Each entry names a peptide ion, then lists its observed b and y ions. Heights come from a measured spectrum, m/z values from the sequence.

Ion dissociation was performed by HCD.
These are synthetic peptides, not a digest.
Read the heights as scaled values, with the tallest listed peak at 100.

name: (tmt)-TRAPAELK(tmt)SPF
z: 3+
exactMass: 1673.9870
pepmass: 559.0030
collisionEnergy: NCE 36
peaks:
  - {mz: 166.086, intensity: 14, annotation: "y1"}
  - {mz: 244.163, intensity: 27, annotation: "b2²⁺"}
  - {mz: 263.139, intensity: 100, annotation: "y2"}
  - {mz: 279.682, intensity: 8, annotation: "b3²⁺"}
  - {mz: 350.171, intensity: 22, annotation: "y3"}
  - {mz: 363.727, intensity: 6, annotation: "b5²⁺"}
  - {mz: 428.248, intensity: 41, annotation: "b6²⁺"}
  - {mz: 484.790, intensity: 11, annotation: "b7²⁺"}
  - {mz: 487.319, intensity: 10, annotation: "b2"}
  - {mz: 558.356, intensity: 38, annotation: "b3"}
  - {mz: 655.409, intensity: 24, annotation: "b4"}
  - {mz: 663.419, intensity: 36, annotation: "b8²⁺"}
  - {mz: 706.935, intensity: 23, annotation: "b9²⁺"}
  - {mz: 707.429, intensity: 45, annotation: "y4"}
  - {mz: 820.513, intensity: 28, annotation: "y5"}
  - {mz: 855.489, intensity: 35, annotation: "b6"}
  - {mz: 949.556, intensity: 12, annotation: "y6"}
  - {mz: 968.573, intensity: 21, annotation: "b7"}
  - {mz: 1020.593, intensity: 7, annotation: "y7"}
  - {mz: 1117.646, intensity: 20, annotation: "y8"}
  - {mz: 1188.683, intensity: 8, annotation: "y9"}

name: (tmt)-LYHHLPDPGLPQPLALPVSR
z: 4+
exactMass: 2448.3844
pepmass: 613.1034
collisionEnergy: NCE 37
peaks:
  - {mz: 175.119, intensity: 8, annotation: "y1"}
  - {mz: 229.640, intensity: 4, annotation: "y4²⁺"}
  - {mz: 262.151, intensity: 3, annotation: "y2"}
  - {mz: 286.182, intensity: 2, annotation: "y5²⁺"}
  - {mz: 322.192, intensity: 1, annotation: "b3²⁺"}
  - {mz: 343.254, intensity: 5, annotation: "b1"}
  - {mz: 361.219, intensity: 2, annotation: "y3"}
  - {mz: 390.721, intensity: 31, annotation: "b4²⁺"}
  - {mz: 426.769, intensity: 10, annotation: "y8²⁺"}
  - {mz: 447.263, intensity: 32, annotation: "b5²⁺"}
  - {mz: 458.272, intensity: 45, annotation: "y4"}
  - {mz: 495.790, intensity: 2, annotation: "b6²⁺"}
  - {mz: 506.318, intensity: 8, annotation: "b2"}
  - {mz: 553.303, intensity: 48, annotation: "b7²⁺"}
  - {mz: 571.356, intensity: 18, annotation: "y5"}
  - {mz: 630.340, intensity: 55, annotation: "b9²⁺"}
  - {mz: 642.393, intensity: 60, annotation: "y6"}
  - {mz: 643.377, intensity: 38, annotation: "b3"}
  - {mz: 686.882, intensity: 70, annotation: "b10²⁺"}
  - {mz: 735.409, intensity: 3, annotation: "b11²⁺"}
  - {mz: 755.477, intensity: 14, annotation: "y7"}
  - {mz: 780.435, intensity: 26, annotation: "b4"}
  - {mz: 799.438, intensity: 16, annotation: "b12²⁺"}
  - {mz: 852.530, intensity: 100, annotation: "y8"}
  - {mz: 893.519, intensity: 45, annotation: "b5"}
  - {mz: 980.589, intensity: 2, annotation: "y9"}
  - {mz: 1077.641, intensity: 4, annotation: "y10"}
  - {mz: 1105.599, intensity: 8, annotation: "b7"}
  - {mz: 1372.757, intensity: 2, annotation: "b10"}

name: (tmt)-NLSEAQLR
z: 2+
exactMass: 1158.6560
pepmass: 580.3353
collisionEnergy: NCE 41
peaks:
  - {mz: 175.119, intensity: 100, annotation: "y1"}
  - {mz: 288.203, intensity: 12, annotation: "y2"}
  - {mz: 344.213, intensity: 56, annotation: "b1"}
  - {mz: 416.262, intensity: 6, annotation: "y3"}
  - {mz: 457.297, intensity: 33, annotation: "b2"}
  - {mz: 487.299, intensity: 49, annotation: "y4"}
  - {mz: 544.329, intensity: 34, annotation: "b3"}
  - {mz: 616.341, intensity: 8, annotation: "y5"}
  - {mz: 673.372, intensity: 87, annotation: "b4"}
  - {mz: 703.373, intensity: 21, annotation: "y6"}
  - {mz: 744.409, intensity: 50, annotation: "b5"}
  - {mz: 816.457, intensity: 18, annotation: "y7"}
  - {mz: 872.468, intensity: 31, annotation: "b6"}

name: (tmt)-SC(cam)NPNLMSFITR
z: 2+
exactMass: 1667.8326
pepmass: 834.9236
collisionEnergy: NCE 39
peaks:
  - {mz: 175.119, intensity: 80, annotation: "y1"}
  - {mz: 276.167, intensity: 20, annotation: "y2"}
  - {mz: 317.202, intensity: 54, annotation: "b1"}
  - {mz: 389.251, intensity: 11, annotation: "y3"}
  - {mz: 477.233, intensity: 51, annotation: "b2"}
  - {mz: 536.319, intensity: 14, annotation: "y4"}
  - {mz: 591.276, intensity: 100, annotation: "b3"}
  - {mz: 623.351, intensity: 23, annotation: "y5"}
  - {mz: 688.329, intensity: 11, annotation: "b4"}
  - {mz: 754.392, intensity: 29, annotation: "y6"}
  - {mz: 802.372, intensity: 74, annotation: "b5"}
  - {mz: 867.476, intensity: 20, annotation: "y7"}
  - {mz: 915.456, intensity: 54, annotation: "b6"}
  - {mz: 981.519, intensity: 14, annotation: "y8"}
  - {mz: 1046.496, intensity: 26, annotation: "b7"}
  - {mz: 1078.571, intensity: 89, annotation: "y9"}
  - {mz: 1133.528, intensity: 26, annotation: "b8"}
  - {mz: 1192.614, intensity: 23, annotation: "y10"}
  - {mz: 1280.596, intensity: 20, annotation: "b9"}
  - {mz: 1352.645, intensity: 37, annotation: "y11"}
  - {mz: 1494.728, intensity: 20, annotation: "b11"}

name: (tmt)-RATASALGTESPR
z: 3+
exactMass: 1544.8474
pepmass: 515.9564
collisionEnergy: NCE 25
peaks:
  - {mz: 175.119, intensity: 9, annotation: "y1"}
  - {mz: 229.158, intensity: 3, annotation: "b2²⁺"}
  - {mz: 272.172, intensity: 7, annotation: "y2"}
  - {mz: 295.151, intensity: 4, annotation: "y5²⁺"}
  - {mz: 358.716, intensity: 9, annotation: "b5²⁺"}
  - {mz: 359.204, intensity: 55, annotation: "y3"}
  - {mz: 394.235, intensity: 36, annotation: "b6²⁺"}
  - {mz: 450.777, intensity: 76, annotation: "b7²⁺"}
  - {mz: 479.288, intensity: 27, annotation: "b8²⁺"}
  - {mz: 488.246, intensity: 18, annotation: "y4"}
  - {mz: 529.811, intensity: 20, annotation: "b9²⁺"}
  - {mz: 589.294, intensity: 22, annotation: "y5"}
  - {mz: 594.333, intensity: 95, annotation: "b10²⁺"}
  - {mz: 637.849, intensity: 46, annotation: "b11²⁺"}
  - {mz: 646.315, intensity: 100, annotation: "y6"}
  - {mz: 759.400, intensity: 20, annotation: "y7"}
  - {mz: 787.462, intensity: 19, annotation: "b6"}
  - {mz: 830.437, intensity: 7, annotation: "y8"}
  - {mz: 900.546, intensity: 4, annotation: "b7"}
  - {mz: 917.469, intensity: 6, annotation: "y9"}
  - {mz: 957.568, intensity: 4, annotation: "b8"}

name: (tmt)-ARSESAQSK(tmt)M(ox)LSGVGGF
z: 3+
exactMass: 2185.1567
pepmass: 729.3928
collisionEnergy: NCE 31
peaks:
  - {mz: 166.086, intensity: 80, annotation: "y1"}
  - {mz: 223.108, intensity: 40, annotation: "y2"}
  - {mz: 280.129, intensity: 40, annotation: "y3"}
  - {mz: 337.195, intensity: 20, annotation: "b4²⁺"}
  - {mz: 480.259, intensity: 20, annotation: "b7²⁺"}
  - {mz: 702.404, intensity: 100, annotation: "b9²⁺"}
  - {mz: 775.922, intensity: 20, annotation: "b10²⁺"}
  - {mz: 832.464, intensity: 20, annotation: "b11²⁺"}
  - {mz: 875.980, intensity: 10, annotation: "b12²⁺"}
  - {mz: 904.490, intensity: 30, annotation: "b13²⁺"}
  - {mz: 954.025, intensity: 20, annotation: "b14²⁺"}
  - {mz: 982.535, intensity: 20, annotation: "b15²⁺"}

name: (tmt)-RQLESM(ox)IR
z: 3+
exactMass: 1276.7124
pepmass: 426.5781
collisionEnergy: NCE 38
peaks:
  - {mz: 175.119, intensity: 100, annotation: "y1"}
  - {mz: 193.639, intensity: 27, annotation: "b1²⁺"}
  - {mz: 257.669, intensity: 22, annotation: "b2²⁺"}
  - {mz: 288.203, intensity: 31, annotation: "y2"}
  - {mz: 314.211, intensity: 14, annotation: "b3²⁺"}
  - {mz: 378.732, intensity: 47, annotation: "b4²⁺"}
  - {mz: 386.271, intensity: 39, annotation: "b1"}
  - {mz: 422.248, intensity: 71, annotation: "b5²⁺"}
  - {mz: 435.238, intensity: 11, annotation: "y3"}
  - {mz: 495.766, intensity: 10, annotation: "b6²⁺"}
  - {mz: 522.270, intensity: 14, annotation: "y4"}
  - {mz: 651.313, intensity: 5, annotation: "y5"}
  - {mz: 756.457, intensity: 5, annotation: "b4"}
  - {mz: 843.489, intensity: 9, annotation: "b5"}

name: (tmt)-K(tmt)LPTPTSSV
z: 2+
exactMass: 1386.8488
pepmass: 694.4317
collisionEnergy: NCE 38
peaks:
  - {mz: 118.086, intensity: 3, annotation: "y1"}
  - {mz: 205.118, intensity: 12, annotation: "y2"}
  - {mz: 292.150, intensity: 6, annotation: "y3"}
  - {mz: 393.198, intensity: 4, annotation: "y4"}
  - {mz: 449.810, intensity: 100, annotation: "b4²⁺"}
  - {mz: 490.251, intensity: 42, annotation: "y5"}
  - {mz: 498.336, intensity: 4, annotation: "b5²⁺"}
  - {mz: 548.860, intensity: 56, annotation: "b6²⁺"}
  - {mz: 587.428, intensity: 46, annotation: "b1"}
  - {mz: 591.298, intensity: 3, annotation: "y6"}
  - {mz: 592.376, intensity: 43, annotation: "b7²⁺"}
  - {mz: 635.892, intensity: 25, annotation: "b8²⁺"}
  - {mz: 688.351, intensity: 10, annotation: "y7"}
  - {mz: 700.512, intensity: 35, annotation: "b2"}
  - {mz: 797.565, intensity: 3, annotation: "b3"}
  - {mz: 801.435, intensity: 5, annotation: "y8"}
  - {mz: 898.613, intensity: 27, annotation: "b4"}
  - {mz: 1096.713, intensity: 3, annotation: "b6"}
  - {mz: 1183.745, intensity: 1, annotation: "b7"}

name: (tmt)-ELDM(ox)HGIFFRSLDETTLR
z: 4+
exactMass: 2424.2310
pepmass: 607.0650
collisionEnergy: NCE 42
peaks:
  - {mz: 175.119, intensity: 29, annotation: "y1"}
  - {mz: 288.203, intensity: 3, annotation: "y2"}
  - {mz: 359.213, intensity: 21, annotation: "b1"}
  - {mz: 389.251, intensity: 3, annotation: "y3"}
  - {mz: 436.213, intensity: 3, annotation: "b5²⁺"}
  - {mz: 464.723, intensity: 6, annotation: "b6²⁺"}
  - {mz: 472.297, intensity: 14, annotation: "b2"}
  - {mz: 490.298, intensity: 11, annotation: "y4"}
  - {mz: 521.265, intensity: 2, annotation: "b7²⁺"}
  - {mz: 545.796, intensity: 3, annotation: "y9²⁺"}
  - {mz: 564.634, intensity: 8, annotation: "y14³⁺"}
  - {mz: 587.324, intensity: 100, annotation: "b3"}
  - {mz: 619.341, intensity: 29, annotation: "y5"}
  - {mz: 692.865, intensity: 15, annotation: "y11²⁺"}
  - {mz: 734.359, intensity: 19, annotation: "b4"}
  - {mz: 749.407, intensity: 11, annotation: "y12²⁺"}
  - {mz: 777.917, intensity: 43, annotation: "y13²⁺"}
  - {mz: 846.447, intensity: 4, annotation: "y14²⁺"}
  - {mz: 847.452, intensity: 8, annotation: "y7"}
  - {mz: 934.484, intensity: 10, annotation: "y8"}

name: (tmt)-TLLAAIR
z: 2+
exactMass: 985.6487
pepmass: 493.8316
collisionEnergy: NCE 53
peaks:
  - {mz: 175.119, intensity: 100, annotation: "y1"}
  - {mz: 288.203, intensity: 10, annotation: "y2"}
  - {mz: 331.218, intensity: 71, annotation: "b1"}
  - {mz: 359.240, intensity: 6, annotation: "y3"}
  - {mz: 430.277, intensity: 8, annotation: "y4"}
  - {mz: 444.302, intensity: 94, annotation: "b2"}
  - {mz: 543.361, intensity: 5, annotation: "y5"}
  - {mz: 557.386, intensity: 71, annotation: "b3"}
  - {mz: 628.423, intensity: 28, annotation: "b4"}
  - {mz: 656.445, intensity: 2, annotation: "y6"}
  - {mz: 699.460, intensity: 2, annotation: "b5"}

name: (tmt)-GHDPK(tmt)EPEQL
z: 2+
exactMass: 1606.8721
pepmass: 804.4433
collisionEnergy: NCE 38
peaks:
  - {mz: 260.160, intensity: 3, annotation: "y2"}
  - {mz: 287.192, intensity: 11, annotation: "b1"}
  - {mz: 424.251, intensity: 11, annotation: "b2"}
  - {mz: 486.256, intensity: 6, annotation: "y4"}
  - {mz: 497.298, intensity: 7, annotation: "b5²⁺"}
  - {mz: 539.278, intensity: 100, annotation: "b3"}
  - {mz: 561.819, intensity: 23, annotation: "b6²⁺"}
  - {mz: 610.345, intensity: 3, annotation: "b7²⁺"}
  - {mz: 674.867, intensity: 17, annotation: "b8²⁺"}
  - {mz: 738.896, intensity: 11, annotation: "b9²⁺"}
  - {mz: 972.556, intensity: 2, annotation: "y6"}
  - {mz: 993.588, intensity: 2, annotation: "b5"}
  - {mz: 1069.609, intensity: 41, annotation: "y7"}
  - {mz: 1122.631, intensity: 3, annotation: "b6"}
  - {mz: 1184.636, intensity: 4, annotation: "y8"}

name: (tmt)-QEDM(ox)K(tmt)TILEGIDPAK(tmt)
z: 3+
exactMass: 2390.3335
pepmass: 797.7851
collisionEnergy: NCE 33
peaks:
  - {mz: 272.686, intensity: 1, annotation: "y3²⁺"}
  - {mz: 358.229, intensity: 5, annotation: "b1"}
  - {mz: 376.276, intensity: 18, annotation: "y1"}
  - {mz: 447.313, intensity: 3, annotation: "y2"}
  - {mz: 487.271, intensity: 4, annotation: "b2"}
  - {mz: 544.366, intensity: 100, annotation: "y3"}
  - {mz: 553.799, intensity: 2, annotation: "b5²⁺"}
  - {mz: 602.298, intensity: 18, annotation: "b3"}
  - {mz: 604.323, intensity: 7, annotation: "b6²⁺"}
  - {mz: 659.393, intensity: 13, annotation: "y4"}
  - {mz: 660.865, intensity: 13, annotation: "b7²⁺"}
  - {mz: 717.407, intensity: 9, annotation: "b8²⁺"}
  - {mz: 772.477, intensity: 2, annotation: "y5"}
  - {mz: 781.929, intensity: 15, annotation: "b9²⁺"}
  - {mz: 810.439, intensity: 11, annotation: "b10²⁺"}
  - {mz: 822.011, intensity: 4, annotation: "y11²⁺"}
  - {mz: 829.498, intensity: 13, annotation: "y6"}
  - {mz: 866.981, intensity: 5, annotation: "b11²⁺"}
  - {mz: 895.529, intensity: 4, annotation: "y12²⁺"}
  - {mz: 924.495, intensity: 26, annotation: "b12²⁺"}
  - {mz: 953.042, intensity: 1, annotation: "y13²⁺"}
  - {mz: 958.541, intensity: 6, annotation: "y7"}
  - {mz: 1017.563, intensity: 1, annotation: "y14²⁺"}
  - {mz: 1071.625, intensity: 5, annotation: "y8"}
  - {mz: 1184.709, intensity: 1, annotation: "y9"}
  - {mz: 1285.756, intensity: 1, annotation: "y10"}